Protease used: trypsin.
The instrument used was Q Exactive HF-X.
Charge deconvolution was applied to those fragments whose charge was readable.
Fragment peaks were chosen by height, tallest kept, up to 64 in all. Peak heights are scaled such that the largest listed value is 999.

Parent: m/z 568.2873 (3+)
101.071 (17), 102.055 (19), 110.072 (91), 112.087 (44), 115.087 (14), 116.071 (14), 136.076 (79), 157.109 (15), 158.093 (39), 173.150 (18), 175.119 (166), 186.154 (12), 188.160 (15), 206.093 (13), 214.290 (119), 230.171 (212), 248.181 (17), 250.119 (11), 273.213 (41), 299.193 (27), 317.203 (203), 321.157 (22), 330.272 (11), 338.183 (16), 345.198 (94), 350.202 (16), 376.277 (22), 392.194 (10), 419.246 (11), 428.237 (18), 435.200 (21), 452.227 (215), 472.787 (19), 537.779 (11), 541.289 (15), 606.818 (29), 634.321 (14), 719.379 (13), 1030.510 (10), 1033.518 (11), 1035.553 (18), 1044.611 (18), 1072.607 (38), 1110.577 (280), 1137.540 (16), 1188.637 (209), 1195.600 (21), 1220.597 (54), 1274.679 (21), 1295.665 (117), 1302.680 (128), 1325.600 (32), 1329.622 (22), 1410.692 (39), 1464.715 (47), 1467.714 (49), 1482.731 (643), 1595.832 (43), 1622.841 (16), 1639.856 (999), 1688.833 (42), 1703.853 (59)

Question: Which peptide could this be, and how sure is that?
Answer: (tmt)-DM(ox)TGK(tmt)EDNYR (0.99)

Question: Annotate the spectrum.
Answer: immonium E at 102.055 | immonium R-NH3 at 112.087 | immonium Y at 136.076 | y1-H2O at 157.109 | y1-NH3 at 158.093 | y1 at 175.119 | cleaved tag at 230.171 | a1 at 317.203 | y2-NH3 at 321.157 | y2 at 338.183 | b1 at 345.198 | b2-CH4SO at 428.237 | y3-NH3 at 435.200 | y3 at 452.227 | y6-H2O at 1035.553 | b6-CH4SO at 1072.607 | y7 at 1110.577

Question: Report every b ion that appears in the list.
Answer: b1.